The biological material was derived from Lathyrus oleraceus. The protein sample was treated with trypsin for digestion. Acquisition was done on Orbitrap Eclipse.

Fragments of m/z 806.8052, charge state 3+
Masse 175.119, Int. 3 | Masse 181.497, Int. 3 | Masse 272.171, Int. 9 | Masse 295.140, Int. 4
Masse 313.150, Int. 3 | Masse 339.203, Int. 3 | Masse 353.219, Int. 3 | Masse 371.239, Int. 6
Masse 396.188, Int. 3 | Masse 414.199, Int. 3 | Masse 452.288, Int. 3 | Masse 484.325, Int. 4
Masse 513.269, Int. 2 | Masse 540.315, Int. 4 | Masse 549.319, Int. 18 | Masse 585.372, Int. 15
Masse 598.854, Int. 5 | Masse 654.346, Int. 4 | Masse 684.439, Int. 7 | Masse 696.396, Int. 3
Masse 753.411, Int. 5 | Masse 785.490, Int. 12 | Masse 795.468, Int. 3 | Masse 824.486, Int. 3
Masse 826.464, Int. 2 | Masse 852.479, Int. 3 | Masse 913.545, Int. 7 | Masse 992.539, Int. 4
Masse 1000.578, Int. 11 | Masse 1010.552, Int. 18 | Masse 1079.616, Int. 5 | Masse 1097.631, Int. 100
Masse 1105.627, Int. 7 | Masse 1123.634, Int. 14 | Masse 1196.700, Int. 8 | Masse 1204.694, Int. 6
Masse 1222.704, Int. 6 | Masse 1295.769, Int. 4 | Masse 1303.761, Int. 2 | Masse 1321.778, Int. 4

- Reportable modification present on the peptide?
  Negative.

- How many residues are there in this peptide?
  Peptide length = 24 residues.

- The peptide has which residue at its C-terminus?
  Residue: arginine (R).

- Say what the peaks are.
  y1 +R = 175.119, y2 +P = 272.171, y3 +V = 371.239, y4 +L = 484.325, y5 +T = 585.372, y6 +V = 684.439, y7 +T = 785.490, y8 +Q = 913.545, y9 +S = 1000.578, y10 +P = 1097.631, y10++ = 549.319, y11 +V = 1196.700, y11++ = 598.854, y12 +V = 1295.769, b9 = 824.486, b11 +GE = 1010.552, b12 +I = 1123.634, b13 +V = 1222.704, b14 +V = 1321.778, y10-H2O = 1079.616, y10-H2O++ = 540.315, b4-H2O = 339.203, b5-H2O = 452.288, b11-H2O = 992.539, b12-H2O = 1105.627, b13-H2O = 1204.694, b14-H2O = 1303.761, internal-PSQ-H2O = 295.140, internal-PSQ = 313.150, internal-PSQT = 414.199, internal-PSQTV = 513.269

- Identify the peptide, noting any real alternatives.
  1. LGVSIGPSLGEIVVPSQTVTLVPR (99%)

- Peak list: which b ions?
  b9, b11, b12, b13 and b14.